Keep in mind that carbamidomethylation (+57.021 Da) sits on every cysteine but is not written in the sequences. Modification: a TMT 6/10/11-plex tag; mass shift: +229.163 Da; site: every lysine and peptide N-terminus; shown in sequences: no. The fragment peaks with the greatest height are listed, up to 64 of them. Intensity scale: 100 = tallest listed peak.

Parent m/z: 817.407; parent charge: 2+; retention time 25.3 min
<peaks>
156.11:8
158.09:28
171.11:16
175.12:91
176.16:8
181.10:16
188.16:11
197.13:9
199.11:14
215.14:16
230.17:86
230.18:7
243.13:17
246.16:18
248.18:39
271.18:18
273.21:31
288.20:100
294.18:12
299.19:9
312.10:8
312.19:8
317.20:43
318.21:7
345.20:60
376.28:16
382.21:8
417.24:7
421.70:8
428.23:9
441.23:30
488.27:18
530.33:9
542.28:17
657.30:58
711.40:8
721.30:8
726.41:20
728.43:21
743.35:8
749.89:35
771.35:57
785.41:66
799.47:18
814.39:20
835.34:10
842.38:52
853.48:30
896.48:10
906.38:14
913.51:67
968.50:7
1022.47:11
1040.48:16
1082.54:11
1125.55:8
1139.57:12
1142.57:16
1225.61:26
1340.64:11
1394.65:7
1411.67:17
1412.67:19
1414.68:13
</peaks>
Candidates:
1. DM[+15.9949]NDNAPTIEIR | 0.99
PTMs: oxidation on M2
Calculated monoisotopic mass: 1632.7980 Da
Matched intensity: 66%
Backbone bonds with an ion: 9 of 11
Labelled peaks: 158.09 [y1-NH3], 175.12 [y1], 230.17 [tag ion], 271.18 [y2-NH3], 288.20 [y2], 294.18 [internal PTI-H2O], 312.19 [internal PTI], 317.20 [a1], 345.20 [b1], 417.24 [y3], 428.23 [b2-CH4SO], 441.23 [internal PTIE], 530.33 [y4], 542.28 [b3-CH4SO], 657.30 [b4-CH4SO], 711.40 [y6-NH3], 721.30 [b4], 728.43 [y6], 771.35 [b5-CH4SO], 785.41 [parent-CH4SO^2], 799.47 [y7], 835.34 [b5], 842.38 [b6-CH4SO], 896.48 [y8-NH3], 906.38 [b6], 913.51 [y8], 1040.48 [b8-CH4SO], 1125.55 [y10-NH3], 1142.57 [y10], 1225.61 [y11-CH4SO]

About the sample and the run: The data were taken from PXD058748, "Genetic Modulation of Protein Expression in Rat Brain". The sample was taken from Rattus norvegicus. Sample conditions: material: whole brain. Cleaved with trypsin. Acquisition details: instrument Orbitrap Fusion, fragmentation HCD.